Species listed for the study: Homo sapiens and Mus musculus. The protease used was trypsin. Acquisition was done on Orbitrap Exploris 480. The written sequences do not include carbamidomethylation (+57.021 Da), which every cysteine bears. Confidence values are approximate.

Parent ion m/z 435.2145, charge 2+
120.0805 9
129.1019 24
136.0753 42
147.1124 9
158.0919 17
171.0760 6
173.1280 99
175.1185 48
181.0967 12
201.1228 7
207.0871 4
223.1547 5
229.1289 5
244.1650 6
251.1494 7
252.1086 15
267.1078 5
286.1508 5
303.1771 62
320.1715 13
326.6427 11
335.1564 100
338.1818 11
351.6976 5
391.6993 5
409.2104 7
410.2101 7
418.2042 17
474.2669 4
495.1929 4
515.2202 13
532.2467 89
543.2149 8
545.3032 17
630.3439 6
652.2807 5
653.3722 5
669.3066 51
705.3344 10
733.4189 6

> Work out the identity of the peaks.
  532.2467 y4
  303.1771 y2
  175.1185 y1
  418.2042 y3
  158.0919 y1-NH3
  320.1715 b3-H2O
  515.2202 y4-NH3
  338.1818 b3
  251.1494 b2
  286.1508 y2-NH3
  223.1547 a2

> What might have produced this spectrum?
- HLSNDQR: 0.90

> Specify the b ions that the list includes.
b2 and b3.

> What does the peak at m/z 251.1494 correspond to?
The signal at m/z 251.1494 is annotated b2: the first 2 residues (HL), charge 1+.